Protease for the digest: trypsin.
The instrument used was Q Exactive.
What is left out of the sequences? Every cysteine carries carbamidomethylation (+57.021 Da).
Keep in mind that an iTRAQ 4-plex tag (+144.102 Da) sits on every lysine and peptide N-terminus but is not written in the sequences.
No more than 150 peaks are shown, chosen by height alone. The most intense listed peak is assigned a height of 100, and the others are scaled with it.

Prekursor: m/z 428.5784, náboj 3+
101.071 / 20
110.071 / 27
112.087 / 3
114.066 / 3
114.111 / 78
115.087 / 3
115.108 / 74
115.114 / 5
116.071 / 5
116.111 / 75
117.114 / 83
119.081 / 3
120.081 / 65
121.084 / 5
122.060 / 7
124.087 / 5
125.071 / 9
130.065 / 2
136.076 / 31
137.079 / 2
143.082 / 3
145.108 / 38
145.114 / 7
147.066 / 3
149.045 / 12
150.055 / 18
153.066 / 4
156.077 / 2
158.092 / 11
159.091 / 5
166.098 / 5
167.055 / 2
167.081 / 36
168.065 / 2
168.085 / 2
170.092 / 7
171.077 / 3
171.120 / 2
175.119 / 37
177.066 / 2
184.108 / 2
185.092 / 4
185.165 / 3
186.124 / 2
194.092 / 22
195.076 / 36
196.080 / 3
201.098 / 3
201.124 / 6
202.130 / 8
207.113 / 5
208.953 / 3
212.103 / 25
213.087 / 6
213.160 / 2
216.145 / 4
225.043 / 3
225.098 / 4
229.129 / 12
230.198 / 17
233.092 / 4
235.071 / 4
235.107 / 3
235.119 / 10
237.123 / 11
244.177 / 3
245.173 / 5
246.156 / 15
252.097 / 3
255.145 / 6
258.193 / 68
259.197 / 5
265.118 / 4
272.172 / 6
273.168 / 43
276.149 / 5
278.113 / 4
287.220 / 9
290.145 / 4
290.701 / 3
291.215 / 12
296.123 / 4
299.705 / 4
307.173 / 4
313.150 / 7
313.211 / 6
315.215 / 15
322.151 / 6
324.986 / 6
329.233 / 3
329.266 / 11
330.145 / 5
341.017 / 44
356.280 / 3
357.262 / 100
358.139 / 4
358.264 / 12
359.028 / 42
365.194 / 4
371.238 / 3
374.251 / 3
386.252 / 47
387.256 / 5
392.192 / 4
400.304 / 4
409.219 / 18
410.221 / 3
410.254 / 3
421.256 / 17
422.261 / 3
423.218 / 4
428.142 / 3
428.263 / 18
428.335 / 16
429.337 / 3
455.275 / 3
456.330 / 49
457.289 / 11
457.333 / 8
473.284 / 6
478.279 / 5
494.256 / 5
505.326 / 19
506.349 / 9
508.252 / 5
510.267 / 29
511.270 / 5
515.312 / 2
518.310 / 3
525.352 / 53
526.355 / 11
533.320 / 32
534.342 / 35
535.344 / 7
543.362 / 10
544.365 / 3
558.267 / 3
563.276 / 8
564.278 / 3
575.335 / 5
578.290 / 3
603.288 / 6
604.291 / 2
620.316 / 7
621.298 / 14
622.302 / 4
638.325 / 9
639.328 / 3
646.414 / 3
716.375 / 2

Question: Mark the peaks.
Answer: y1 (175.119) | y2 (246.156) | y3 (409.219) | y4 (510.267) | y5 (638.325) | b1 (273.168) | b2 (386.252) | b3 (533.320) | y1-17 (158.092) | y2-17 (229.129) | y3-17 (392.192) | y5-18 (620.316) | y5-17 (621.298) | b3-18 (515.312) | a1 (245.173) | a3 (505.326) | imm Q (101.071) | imm R-17 (112.087) | imm F (120.081) | imm Y (136.076) | intact tag (145.108) | tag reporter (114.111) | tag reporter (115.108) | tag reporter (115.114) | tag reporter (116.111) | tag reporter (117.114) | imm F isotope (121.084) | imm Y isotope (137.079) | b2 isotope (387.256) | y3 isotope (410.221) | y4 isotope (511.270) | y5-17 isotope (622.302) | y5 isotope (639.328)

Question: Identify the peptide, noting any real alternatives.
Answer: QLFLQTYAR, near certain, 99%

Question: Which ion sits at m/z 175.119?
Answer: m/z 175.119 corresponds to y1, i.e. the last residue (R), charge 1+.

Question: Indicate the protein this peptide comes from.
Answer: Coatomer subunit alpha (Copa, Q8CIE6), residues 957 to 965.

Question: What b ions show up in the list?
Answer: b1, b2 and b3.

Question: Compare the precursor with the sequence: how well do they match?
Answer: Calc. m/z 428.5791, error -1.7 ppm.